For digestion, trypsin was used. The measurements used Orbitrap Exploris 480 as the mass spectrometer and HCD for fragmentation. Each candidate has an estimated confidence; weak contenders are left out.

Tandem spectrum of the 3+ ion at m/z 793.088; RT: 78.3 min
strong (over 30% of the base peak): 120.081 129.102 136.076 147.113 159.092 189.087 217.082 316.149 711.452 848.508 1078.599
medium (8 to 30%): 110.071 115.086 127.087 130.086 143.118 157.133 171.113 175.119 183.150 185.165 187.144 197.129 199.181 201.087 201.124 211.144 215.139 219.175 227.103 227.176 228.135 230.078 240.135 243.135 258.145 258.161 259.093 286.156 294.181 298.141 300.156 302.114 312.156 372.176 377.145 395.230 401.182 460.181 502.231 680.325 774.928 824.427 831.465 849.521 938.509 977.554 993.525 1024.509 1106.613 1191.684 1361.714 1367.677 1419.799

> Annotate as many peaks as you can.
175.119	y1
711.452	y6
848.508	y7
977.554	y8
1078.599	y9
1191.684	y10
1419.799	y12
774.928	y13^2+
831.465	y14^2+
938.509	y16^2+
217.082	b2
316.149	b3
502.231	b4
298.141	b3-H2O
189.087	a2
372.176	int(LEE)
401.182	int(VWD)
110.071	immonium H
159.092	immonium W

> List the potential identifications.
SEVWDVLEEVITEHPVLLNR (very strong, 99%)